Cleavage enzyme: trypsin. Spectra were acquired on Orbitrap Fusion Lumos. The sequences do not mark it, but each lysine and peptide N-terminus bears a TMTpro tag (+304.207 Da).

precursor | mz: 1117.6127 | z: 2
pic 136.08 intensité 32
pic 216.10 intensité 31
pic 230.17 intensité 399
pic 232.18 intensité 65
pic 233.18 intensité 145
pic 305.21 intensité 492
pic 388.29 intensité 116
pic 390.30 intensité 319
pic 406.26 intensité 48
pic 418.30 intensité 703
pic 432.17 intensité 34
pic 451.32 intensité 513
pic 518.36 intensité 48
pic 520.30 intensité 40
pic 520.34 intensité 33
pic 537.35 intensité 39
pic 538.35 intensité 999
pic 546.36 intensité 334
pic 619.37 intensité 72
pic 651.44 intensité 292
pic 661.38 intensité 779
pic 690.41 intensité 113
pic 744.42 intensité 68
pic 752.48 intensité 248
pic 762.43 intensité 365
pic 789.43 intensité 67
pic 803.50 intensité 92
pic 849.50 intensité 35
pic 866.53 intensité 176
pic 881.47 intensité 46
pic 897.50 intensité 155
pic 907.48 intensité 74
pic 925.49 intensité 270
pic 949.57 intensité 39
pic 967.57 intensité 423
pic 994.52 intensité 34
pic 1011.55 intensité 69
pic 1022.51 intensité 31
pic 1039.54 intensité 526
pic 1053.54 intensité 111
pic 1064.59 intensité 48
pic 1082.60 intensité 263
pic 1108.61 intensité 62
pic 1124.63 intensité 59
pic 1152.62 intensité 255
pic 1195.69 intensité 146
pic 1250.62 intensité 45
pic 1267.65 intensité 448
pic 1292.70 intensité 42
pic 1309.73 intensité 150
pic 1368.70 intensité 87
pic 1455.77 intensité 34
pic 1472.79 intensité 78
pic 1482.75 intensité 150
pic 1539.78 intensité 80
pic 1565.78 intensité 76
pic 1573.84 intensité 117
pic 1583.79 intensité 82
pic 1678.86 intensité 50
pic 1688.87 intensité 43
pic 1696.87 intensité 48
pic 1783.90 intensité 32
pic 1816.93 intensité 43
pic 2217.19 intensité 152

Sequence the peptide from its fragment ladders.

A neutral mass of 2233.211 Da follows from the precursor at m/z 1117.6127 with charge 2+.

Series: y; read from: C-terminus; start: water plus a proton (19.018):
y1 451.32: +432.30 = K(+304.21)
y2 538.35: +87.03 = S
y3 651.44: +113.09 = L/I
y4 752.48: +101.04 = T
y5 866.53: +114.05 = N
y6 967.57: +101.04 = T
y7 1082.60: +115.03 = D
y8 1195.69: +113.09 = L/I
y9 1309.73: +114.04 = N
y10 1472.79: +163.06 = Y
y11 1573.84: +101.05 = T
y12 1688.87: +115.03 = D
y13 1816.93: +128.06 = Q
Difference between MH+ and the last y ion: 417.29 = L/I with the terminal +304.21

b series, N-terminal end first, starting from the mass of a proton (1.007):
b1 418.30: +417.29 = L/I with the terminal +304.21
b2 546.36: +128.06 = Q
b3 661.38: +115.02 = D
b4 762.43: +101.05 = T
b5 925.49: +163.06 = Y
b6 1039.54: +114.05 = N
b7 1152.62: +113.08 = L/I
b8 1267.65: +115.03 = D
b9 1368.70: +101.05 = T
b10 1482.75: +114.05 = N
b11 1583.79: +101.04 = T
b12 1696.87: +113.08 = L/I
b13 1783.90: +87.03 = S
From the final b ion to the whole peptide (MH+ minus water): 432.31 = K(+304.21)

Peptide matched to the spectrum: LQDTYNLDTNTISK, computed mass 2233.209 Da. Note that the steps do not separate L from I.

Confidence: firm, 99%
Matched peaks: 451.32 (y1), 538.35 (y2), 651.44 (y3), 752.48 (y4), 866.53 (y5), 967.57 (y6), 1082.60 (y7), 1195.69 (y8), 1309.73 (y9), 1472.79 (y10), 1573.84 (y11), 1688.87 (y12), 1816.93 (y13), 418.30 (b1), 546.36 (b2), 661.38 (b3), 762.43 (b4), 925.49 (b5), 1039.54 (b6), 1152.62 (b7), 1267.65 (b8), 1368.70 (b9), 1482.75 (b10), 1583.79 (b11), 1696.87 (b12), 1783.90 (b13), 520.34 (y2-H2O), 849.50 (y5-NH3), 949.57 (y6-H2O), 1064.59 (y7-H2O), 1292.70 (y9-NH3), 1455.77 (y10-NH3), 744.42 (b4-H2O), 907.48 (b5-H2O), 1022.51 (b6-NH3), 1250.62 (b8-NH3), 1565.78 (b11-H2O), 1678.86 (b12-H2O), 390.30 (a1), 518.36 (a2), 897.50 (a5), 1011.55 (a6), 1124.63 (a7), 1108.61 (precursor-H2O^2), 216.10 (int TN), 432.17 (int DTNT), 136.08 (Y immonium), 305.21 (whole tag)